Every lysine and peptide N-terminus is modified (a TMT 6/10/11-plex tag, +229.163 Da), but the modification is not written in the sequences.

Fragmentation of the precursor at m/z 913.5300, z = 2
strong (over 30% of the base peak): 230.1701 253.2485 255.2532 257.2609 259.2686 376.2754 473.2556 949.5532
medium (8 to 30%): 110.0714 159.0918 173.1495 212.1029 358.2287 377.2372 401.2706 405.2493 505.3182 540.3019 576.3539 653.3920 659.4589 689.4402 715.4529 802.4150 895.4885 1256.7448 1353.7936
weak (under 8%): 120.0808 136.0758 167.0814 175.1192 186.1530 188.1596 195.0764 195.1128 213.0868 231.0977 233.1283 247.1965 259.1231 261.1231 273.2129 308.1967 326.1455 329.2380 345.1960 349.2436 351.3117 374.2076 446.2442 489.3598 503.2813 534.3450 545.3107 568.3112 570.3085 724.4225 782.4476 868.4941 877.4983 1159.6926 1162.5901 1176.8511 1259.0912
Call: QDPPPLPYLAEK (high, 99%)
Chemical formula: C80[13C]8H138N16[15N]2O23 | Explained intensity: 39% | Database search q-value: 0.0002 | Protein match: Fumarylacetoacetase (KIW84_014811, A0A9D5BNZ5) | Residues: 284-295 | Protein's organism: Pisum sativum | Neutral mass: 1825.045 Da
Peak annotations: 376.28 y1, 505.32 y2, 576.35 y3, 689.44 y4, 949.55 y6, 1159.69 y8, 1256.74 y9, 1353.79 y10, 358.23 b1, 473.26 b2, 570.31 b3, 877.50 b6, 308.20 internal PPL, 374.21 internal LPY, 405.25 internal PPPL, 568.31 internal PPLPY, 136.08 imm(Y), 230.17 intact tag

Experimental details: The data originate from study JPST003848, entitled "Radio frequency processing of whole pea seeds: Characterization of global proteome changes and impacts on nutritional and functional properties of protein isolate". The analysed material came from Lathyrus oleraceus subsp. oleraceus. Recorded for this sample: material: seed protein isolate. Digestion enzyme: trypsin. What were the spectra measured on? Q Exactive.